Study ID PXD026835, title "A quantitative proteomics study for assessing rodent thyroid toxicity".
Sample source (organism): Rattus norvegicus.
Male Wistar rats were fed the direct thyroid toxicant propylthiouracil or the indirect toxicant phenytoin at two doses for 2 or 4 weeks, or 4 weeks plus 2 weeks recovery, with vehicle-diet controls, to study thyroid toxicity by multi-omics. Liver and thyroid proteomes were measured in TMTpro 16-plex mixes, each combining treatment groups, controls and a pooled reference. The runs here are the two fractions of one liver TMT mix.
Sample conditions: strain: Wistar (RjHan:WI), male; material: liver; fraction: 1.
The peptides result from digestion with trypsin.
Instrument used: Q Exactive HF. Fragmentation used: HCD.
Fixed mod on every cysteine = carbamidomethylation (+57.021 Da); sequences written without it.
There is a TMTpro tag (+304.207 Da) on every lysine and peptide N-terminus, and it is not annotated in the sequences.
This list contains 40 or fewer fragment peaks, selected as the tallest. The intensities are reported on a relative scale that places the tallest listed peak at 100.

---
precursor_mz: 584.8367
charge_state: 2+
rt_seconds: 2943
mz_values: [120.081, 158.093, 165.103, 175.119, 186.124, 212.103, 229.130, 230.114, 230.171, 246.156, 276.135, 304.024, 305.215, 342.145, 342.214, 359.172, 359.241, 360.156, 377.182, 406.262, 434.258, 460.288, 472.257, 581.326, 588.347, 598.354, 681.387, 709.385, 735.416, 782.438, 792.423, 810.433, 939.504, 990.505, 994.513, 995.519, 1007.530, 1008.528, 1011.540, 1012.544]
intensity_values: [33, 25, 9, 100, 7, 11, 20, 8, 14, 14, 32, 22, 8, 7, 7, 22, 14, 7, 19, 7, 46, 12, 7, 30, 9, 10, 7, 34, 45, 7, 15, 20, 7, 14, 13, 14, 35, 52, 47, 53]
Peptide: EFQTIAR [99%]
Modified residues: only the fixed ones
Molecular formula: C46[13C]7H86N12[15N]2O15
Backbone bonds with an ion: 6 of 6
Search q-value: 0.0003
Source protein: Medium-chain specific acyl-CoA dehydrogenase, mitochondrial (Acadm, P08503)
Taxon: Rattus norvegicus
Stretches of unproven order: none
Ions assigned: 175.119 is y1, 246.156 is y2, 359.241 is y3, 460.288 is y4, 588.347 is y5, 735.416 is y6, 434.258 is b1, 581.326 is b2, 709.385 is b3, 810.433 is b4, 158.093 is y1-NH3, 229.130 is y2-NH3, 342.214 is y3-NH3, 792.423 is b4-H2O, 406.262 is a1, 681.387 is a3, 782.438 is a4, 212.103 is int. QT-H2O, 230.114 is int. QT, 276.135 is int. FQ, 359.172 is int. FQT-H2O, 377.182 is int. FQT, 120.081 is F immonium, 305.215 is tag ion